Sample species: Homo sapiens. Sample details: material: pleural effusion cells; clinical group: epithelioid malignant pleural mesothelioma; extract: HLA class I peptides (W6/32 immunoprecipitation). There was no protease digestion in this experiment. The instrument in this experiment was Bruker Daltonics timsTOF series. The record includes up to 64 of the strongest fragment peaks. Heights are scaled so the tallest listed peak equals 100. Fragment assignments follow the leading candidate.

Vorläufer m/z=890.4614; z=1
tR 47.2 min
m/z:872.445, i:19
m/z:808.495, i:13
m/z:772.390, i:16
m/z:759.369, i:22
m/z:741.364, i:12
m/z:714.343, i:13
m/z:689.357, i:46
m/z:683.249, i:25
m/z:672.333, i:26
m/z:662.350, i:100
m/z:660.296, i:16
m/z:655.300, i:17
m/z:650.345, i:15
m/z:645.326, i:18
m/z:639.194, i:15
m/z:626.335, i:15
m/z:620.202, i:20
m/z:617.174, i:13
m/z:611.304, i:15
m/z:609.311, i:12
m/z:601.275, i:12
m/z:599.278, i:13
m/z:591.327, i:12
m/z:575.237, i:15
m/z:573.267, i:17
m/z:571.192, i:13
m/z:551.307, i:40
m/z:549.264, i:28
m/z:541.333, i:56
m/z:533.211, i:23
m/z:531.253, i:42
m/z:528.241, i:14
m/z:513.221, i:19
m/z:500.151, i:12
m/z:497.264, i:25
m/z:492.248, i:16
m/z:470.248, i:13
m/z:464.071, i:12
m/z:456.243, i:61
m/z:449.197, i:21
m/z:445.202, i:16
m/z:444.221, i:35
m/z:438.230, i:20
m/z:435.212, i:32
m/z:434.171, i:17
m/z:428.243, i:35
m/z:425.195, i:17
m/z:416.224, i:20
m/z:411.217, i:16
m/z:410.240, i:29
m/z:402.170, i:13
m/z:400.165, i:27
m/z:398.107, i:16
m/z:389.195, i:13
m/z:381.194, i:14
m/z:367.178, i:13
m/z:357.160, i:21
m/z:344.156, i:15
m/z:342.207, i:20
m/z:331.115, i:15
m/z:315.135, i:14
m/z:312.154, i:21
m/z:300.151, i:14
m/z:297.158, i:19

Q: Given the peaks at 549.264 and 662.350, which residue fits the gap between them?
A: A residue mass of 113.084, that of leucine or isoleucine (L/I), matches the observed gap of 113.086.

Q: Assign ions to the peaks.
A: y5 (492.248), y6 (549.264), y7 (662.350), b3 (342.207), b5 (456.243), b7 (672.333), b8 (759.369), y6-H2O (531.253), b5-H2O (438.230), b6-H2O (551.307), b8-H2O (741.364), a5 (428.243), prec-H2O (872.445)

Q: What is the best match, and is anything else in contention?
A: EVIGGLCSL (98%)

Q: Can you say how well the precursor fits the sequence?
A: Since the calculated m/z is 890.4652, the error works out to -4.2 ppm.

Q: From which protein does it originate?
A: Transcription factor AP-4 (TFAP4, Q01664), residues 23 to 31.